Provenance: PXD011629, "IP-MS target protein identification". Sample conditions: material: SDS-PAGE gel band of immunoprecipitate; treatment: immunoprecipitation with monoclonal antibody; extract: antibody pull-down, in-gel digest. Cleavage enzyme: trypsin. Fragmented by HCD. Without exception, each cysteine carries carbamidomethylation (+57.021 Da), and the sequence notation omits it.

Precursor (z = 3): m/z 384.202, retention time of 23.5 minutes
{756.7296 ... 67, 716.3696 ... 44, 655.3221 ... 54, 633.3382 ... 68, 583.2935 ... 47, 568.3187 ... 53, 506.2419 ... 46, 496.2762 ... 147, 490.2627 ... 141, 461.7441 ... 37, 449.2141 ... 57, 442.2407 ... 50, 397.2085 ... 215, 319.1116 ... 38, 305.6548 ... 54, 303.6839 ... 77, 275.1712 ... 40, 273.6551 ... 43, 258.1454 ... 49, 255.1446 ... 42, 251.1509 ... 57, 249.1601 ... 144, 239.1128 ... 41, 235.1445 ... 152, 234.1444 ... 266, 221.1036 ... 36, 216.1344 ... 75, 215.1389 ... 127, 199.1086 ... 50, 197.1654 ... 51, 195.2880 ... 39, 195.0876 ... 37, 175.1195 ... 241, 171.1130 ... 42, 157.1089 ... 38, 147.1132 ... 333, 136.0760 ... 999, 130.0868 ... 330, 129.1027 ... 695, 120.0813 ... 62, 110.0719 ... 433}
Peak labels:
* 147.1132 = y1
* 234.1444 = y2
* 397.2085 = y3
* 199.1086 = y3^2+
* 496.2762 = y4
* 633.3382 = y5
* 655.3221 = b5
* 129.1027 = y1-18
* 130.0868 = y1-17
* 216.1344 = y2-18
* 716.3696 = y6-64
* 110.0719 = immonium H
* 136.0760 = immonium Y
Likeliest peptide: KLEM[+15.9949]HVYSK
Confidence in the match: near certain, 99%
Modified residues: oxidation on M4 | Chemical formula: C51H83N13O15S | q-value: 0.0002 | From protein: Cleavage and polyadenylation specificity factor subunit 3 (CPSF3, Q9UKF6) | Taxon: Homo sapiens | Order not fixed by the main ion series: K1-M4